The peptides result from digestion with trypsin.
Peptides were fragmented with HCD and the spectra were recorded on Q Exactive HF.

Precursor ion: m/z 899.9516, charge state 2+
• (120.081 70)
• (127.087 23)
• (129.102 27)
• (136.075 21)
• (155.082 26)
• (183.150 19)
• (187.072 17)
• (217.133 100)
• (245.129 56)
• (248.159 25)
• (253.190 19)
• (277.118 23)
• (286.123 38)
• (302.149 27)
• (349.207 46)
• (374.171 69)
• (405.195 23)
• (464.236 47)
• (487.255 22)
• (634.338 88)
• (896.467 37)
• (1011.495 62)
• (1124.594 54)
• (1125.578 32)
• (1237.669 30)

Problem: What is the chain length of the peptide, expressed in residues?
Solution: 16 residues.

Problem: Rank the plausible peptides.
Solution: MGPFELLDYVGLDTTK [0.99]

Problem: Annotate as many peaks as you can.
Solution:
248.159 y2
349.207 y3
464.236 y4
634.338 y6
896.467 y8
1011.495 y9
1237.669 y11
286.123 b3
129.102 y1-H2O
127.087 internal GP-CO
155.082 internal GP
217.133 internal PF-CO
245.129 internal PF
277.118 internal FE
302.149 internal GPF
374.171 internal PFE
487.255 internal PFEL
120.081 immonium F
136.075 immonium Y

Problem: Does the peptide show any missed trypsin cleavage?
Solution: None present.